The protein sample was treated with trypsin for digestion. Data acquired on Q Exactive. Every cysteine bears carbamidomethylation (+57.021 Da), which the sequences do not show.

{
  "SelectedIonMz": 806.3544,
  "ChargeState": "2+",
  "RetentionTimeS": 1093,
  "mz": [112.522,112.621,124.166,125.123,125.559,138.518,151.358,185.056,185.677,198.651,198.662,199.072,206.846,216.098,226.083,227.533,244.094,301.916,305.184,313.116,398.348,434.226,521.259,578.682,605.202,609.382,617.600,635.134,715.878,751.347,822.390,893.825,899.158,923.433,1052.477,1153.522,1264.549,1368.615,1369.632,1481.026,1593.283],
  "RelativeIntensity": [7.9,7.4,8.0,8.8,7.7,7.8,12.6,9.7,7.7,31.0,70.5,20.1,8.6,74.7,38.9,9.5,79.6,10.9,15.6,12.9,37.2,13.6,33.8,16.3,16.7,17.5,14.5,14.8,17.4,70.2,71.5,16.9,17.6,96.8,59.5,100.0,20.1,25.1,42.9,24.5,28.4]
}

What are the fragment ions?
216.098 = a2, 226.083 = b2-H2O, 244.094 = b2, 305.184 = y3, 313.116 = b3-H2O, 434.226 = y4, 521.259 = y5, 751.347 = y7, 822.390 = y8, 923.433 = y9, 1052.477 = y10, 1153.522 = y11, 1264.549 = y12-NH3, 1368.615 = y13

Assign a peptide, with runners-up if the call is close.
NESQTETATESETGK, 99%

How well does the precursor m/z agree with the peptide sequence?
The deviation from the calculated m/z of 806.3527 is +2.2 ppm.

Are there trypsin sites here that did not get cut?
No.

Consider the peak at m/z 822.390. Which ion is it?
m/z 822.390: y8, the last 8 residues (ATESETGK), charge 1+.

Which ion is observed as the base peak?
The annotation at m/z 1153.522 is y11, which stands for the last 11 residues (TETATESETGK), charge 1+.